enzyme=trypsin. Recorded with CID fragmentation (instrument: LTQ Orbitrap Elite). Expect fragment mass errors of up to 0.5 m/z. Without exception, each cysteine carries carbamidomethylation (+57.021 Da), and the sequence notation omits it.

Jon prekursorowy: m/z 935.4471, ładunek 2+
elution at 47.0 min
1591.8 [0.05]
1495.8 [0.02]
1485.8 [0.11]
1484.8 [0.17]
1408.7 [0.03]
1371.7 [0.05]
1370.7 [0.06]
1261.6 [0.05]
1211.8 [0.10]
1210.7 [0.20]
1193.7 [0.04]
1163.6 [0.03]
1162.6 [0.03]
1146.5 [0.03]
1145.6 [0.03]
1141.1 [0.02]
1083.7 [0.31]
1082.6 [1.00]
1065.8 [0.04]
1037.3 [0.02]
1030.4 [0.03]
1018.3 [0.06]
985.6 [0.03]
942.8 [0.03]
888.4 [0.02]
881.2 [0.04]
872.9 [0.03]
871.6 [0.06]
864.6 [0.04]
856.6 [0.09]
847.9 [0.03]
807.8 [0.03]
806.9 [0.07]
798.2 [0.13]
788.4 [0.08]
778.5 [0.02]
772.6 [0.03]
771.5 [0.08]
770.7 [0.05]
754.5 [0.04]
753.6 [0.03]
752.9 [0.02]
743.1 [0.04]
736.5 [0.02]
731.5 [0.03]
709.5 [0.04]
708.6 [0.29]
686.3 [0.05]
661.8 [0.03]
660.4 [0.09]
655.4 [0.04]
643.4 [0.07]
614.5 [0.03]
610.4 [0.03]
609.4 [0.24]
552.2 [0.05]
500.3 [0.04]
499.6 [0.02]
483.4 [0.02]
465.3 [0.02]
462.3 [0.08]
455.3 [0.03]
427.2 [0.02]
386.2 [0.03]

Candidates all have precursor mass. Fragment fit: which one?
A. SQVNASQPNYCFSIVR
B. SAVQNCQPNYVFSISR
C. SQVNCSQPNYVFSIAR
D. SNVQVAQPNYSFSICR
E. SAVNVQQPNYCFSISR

Result: B, SAVQNCQPNYVFSISR.

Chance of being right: 99%
Peak labels: {"386.2": "b4", "462.3": "y4", "483.4": "b5-NH3", "500.3": "b5", "609.4": "y5", "610.4": "y5 isotope", "643.4": "b6-NH3", "660.4": "b6", "708.6": "y6", "709.5": "y6 isotope", "743.1": "y12 2+", "771.5": "b7-NH3", "772.6": "b7-NH3 isotope", "788.4": "b7", "798.2": "y13-H2O 2+", "806.9": "y13 2+", "856.6": "y14 2+", "871.6": "y7", "985.6": "y8", "1082.6": "y9", "1083.7": "y9 isotope", "1145.6": "b10-NH3", "1162.6": "b10", "1193.7": "y10-NH3", "1210.7": "y10", "1211.8": "y10 isotope", "1261.6": "b11", "1370.7": "y11", "1371.7": "y11 isotope", "1408.7": "b12", "1484.8": "y12", "1485.8": "y12 isotope", "1495.8": "b13", "1591.8": "b14-NH3"}